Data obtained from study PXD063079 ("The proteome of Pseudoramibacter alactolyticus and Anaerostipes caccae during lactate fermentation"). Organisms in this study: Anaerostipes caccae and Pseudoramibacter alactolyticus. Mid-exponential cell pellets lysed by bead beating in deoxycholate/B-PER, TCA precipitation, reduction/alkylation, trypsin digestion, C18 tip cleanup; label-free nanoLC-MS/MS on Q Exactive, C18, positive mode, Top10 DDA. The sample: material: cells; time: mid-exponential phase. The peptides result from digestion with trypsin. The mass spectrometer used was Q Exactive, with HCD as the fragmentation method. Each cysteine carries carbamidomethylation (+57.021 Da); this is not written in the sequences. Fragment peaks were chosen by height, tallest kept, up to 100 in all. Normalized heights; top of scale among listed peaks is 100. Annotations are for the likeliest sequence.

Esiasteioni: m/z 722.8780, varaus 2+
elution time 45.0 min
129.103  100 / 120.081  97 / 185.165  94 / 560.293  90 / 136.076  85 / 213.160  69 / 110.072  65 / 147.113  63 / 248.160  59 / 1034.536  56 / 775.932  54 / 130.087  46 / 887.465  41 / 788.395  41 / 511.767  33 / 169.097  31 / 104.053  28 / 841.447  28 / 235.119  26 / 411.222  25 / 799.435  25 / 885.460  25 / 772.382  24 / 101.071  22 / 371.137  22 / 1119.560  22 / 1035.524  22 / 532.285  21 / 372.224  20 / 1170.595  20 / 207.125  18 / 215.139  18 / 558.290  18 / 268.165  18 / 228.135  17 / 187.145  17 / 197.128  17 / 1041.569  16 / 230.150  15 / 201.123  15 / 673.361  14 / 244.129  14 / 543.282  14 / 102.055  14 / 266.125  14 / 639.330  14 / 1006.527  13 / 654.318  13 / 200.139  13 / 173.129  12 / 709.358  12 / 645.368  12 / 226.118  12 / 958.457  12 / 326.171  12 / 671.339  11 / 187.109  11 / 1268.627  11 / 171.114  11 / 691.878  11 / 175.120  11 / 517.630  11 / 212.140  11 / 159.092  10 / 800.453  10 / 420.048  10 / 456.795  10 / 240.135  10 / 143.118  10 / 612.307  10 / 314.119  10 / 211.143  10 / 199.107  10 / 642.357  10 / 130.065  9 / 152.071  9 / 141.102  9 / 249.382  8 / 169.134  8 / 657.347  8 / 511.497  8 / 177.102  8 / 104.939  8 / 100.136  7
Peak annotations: 129.103 [y1-H2O], 120.081 [F immonium], 560.293 [b5], 136.076 [Y immonium], 110.072 [H immonium], 147.113 [y1], 248.160 [y2], 1034.536 [b9], 130.087 [y1-NH3], 887.465 [b8], 788.395 [b7], 511.767 [y8++], 235.119 [internal PH], 411.222 [y3], 885.460 [y7], 772.382 [y6], 101.071 [Q immonium], 532.285 [a5], 207.125 [internal PH-CO], 215.139 [internal IT], 558.290 [y4], 187.145 [internal IT-CO], 197.128 [a2], 230.150 [y2-H2O], 673.361 [b6], 1006.527 [a9], 645.368 [a6], 326.171 [b3], 171.114 [internal TP-CO], 199.107 [internal TP]
Putative peptide: [-17.0265]-QITPHIDVFYTK [very high, 99%]
Elemental formula: C69H101N15O19
Calculated mass: 1443.7398 Da
Error: +1.1 ppm
Protein's organism: Anaerostipes caccae
Neutral mass: 1443.741 Da
Residues whose order the peaks leave open: Q1-T3